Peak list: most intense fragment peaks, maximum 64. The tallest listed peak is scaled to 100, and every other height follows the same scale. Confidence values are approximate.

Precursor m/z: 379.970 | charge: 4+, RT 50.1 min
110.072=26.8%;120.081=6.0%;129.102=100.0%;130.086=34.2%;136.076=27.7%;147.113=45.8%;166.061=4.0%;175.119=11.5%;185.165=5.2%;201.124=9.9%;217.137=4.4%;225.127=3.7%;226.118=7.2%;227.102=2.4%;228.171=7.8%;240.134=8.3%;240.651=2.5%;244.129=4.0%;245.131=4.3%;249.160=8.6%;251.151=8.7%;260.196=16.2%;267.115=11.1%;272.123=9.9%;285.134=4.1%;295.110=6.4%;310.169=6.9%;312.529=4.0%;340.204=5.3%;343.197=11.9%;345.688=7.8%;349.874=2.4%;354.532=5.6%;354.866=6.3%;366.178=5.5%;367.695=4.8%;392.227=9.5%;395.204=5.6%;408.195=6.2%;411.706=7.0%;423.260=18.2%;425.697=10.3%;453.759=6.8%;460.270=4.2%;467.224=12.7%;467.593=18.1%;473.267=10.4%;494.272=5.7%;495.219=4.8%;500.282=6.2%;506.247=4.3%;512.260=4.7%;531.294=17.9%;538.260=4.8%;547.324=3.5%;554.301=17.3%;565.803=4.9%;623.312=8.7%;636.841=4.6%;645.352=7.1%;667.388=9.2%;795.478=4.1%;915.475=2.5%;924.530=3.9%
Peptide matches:
- VKDIHEKIMYIK [near certain, 99%]
Chemical formula: C70H117N17O18S
Share of listed intensity explained: 69%
From protein: Vitellogenin (NEMVEDRAFT_v1g205229, A7S177)
Location: 557-568
Protein's organism: Nematostella vectensis
Neutral mass: 1515.851 Da
Order not fixed by the main ion series: none
Peak labels: 110.072 -> imm. H, 129.102 -> y(1)-H2O, 130.086 -> y(1)-NH3, 136.076 -> imm. Y, 147.113 -> y(1), 217.137 -> int(IM-CO), 228.171 -> b(2), 244.129 -> int(KD), 245.131 -> int(IM), 251.151 -> int(IH), 260.196 -> y(2), 267.115 -> int(MY-CO), 295.110 -> int(MY), 343.197 -> b(3), 354.532 -> y(8) 3+, 354.866 -> y(8) 3+ 13C, 366.178 -> int(DIH), 392.227 -> y(9) 3+, 395.204 -> int(HEK), 408.195 -> int(IMY), 423.260 -> y(3), 453.759 -> y(7)-H2O 2+, 473.267 -> y(11) 3+, 494.272 -> int(KDIH), 495.219 -> int(DIHE), 531.294 -> y(8) 2+, 554.301 -> y(4), 636.841 -> y(10)-NH3 2+, 645.352 -> y(10) 2+, 667.388 -> y(5), 795.478 -> y(6), 924.530 -> y(7)

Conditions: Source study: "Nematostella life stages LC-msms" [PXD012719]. Sample from Nematostella vectensis. Proteolytic enzyme: trypsin. These are HCD spectra acquired on Q Exactive.